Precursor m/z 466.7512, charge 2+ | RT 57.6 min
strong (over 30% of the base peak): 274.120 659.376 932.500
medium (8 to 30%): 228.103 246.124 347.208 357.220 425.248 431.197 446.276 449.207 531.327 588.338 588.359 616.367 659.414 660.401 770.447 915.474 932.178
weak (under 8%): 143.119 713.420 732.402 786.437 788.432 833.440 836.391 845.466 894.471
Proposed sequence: SWAGALATR
Posterior probability: 99%
Formula: C41H65N13O12; Theoretical neutral mass: 931.4876 Da; Bonds covered: 5 of 8; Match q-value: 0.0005; Stretches of unproven order: A5-L6, A7-R9
Marked peaks: 246.124: a2, 274.120: b2, 347.208: y3, 531.327: y5, 588.338: y6, 659.376: y7, 845.466: y8, 932.500: p

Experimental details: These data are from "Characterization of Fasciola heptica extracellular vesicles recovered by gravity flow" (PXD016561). Sample: Fasciola hepatica. Proteolysis was carried out with trypsin.